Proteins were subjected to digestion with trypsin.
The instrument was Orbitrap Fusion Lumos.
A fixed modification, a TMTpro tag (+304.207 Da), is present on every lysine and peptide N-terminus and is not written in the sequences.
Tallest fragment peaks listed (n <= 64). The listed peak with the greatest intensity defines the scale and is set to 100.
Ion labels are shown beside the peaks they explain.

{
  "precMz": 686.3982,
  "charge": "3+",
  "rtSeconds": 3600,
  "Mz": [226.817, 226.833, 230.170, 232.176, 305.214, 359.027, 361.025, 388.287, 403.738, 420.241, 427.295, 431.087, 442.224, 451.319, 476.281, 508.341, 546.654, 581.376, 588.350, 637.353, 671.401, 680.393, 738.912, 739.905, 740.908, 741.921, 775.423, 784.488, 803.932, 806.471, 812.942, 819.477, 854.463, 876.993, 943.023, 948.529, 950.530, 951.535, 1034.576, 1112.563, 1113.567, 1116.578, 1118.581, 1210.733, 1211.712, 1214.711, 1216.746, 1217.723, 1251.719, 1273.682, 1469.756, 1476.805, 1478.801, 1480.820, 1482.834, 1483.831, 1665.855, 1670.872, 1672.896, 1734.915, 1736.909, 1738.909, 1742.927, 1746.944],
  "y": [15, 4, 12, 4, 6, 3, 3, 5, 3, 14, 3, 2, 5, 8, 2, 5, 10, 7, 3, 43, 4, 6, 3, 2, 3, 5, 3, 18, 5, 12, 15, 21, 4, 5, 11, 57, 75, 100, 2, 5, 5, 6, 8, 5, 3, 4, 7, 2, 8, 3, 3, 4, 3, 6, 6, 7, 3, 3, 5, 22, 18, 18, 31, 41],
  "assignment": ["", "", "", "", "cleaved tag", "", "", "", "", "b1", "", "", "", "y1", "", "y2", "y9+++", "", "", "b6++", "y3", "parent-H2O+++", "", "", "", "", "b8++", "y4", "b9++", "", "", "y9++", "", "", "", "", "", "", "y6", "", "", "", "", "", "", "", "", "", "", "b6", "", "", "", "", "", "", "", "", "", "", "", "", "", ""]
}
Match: DGNKLDLYGK plus a sodium ion in place of a proton (+21.982 Da), site not determined, probability 90%
Precursor neutral mass: 2056.173 Da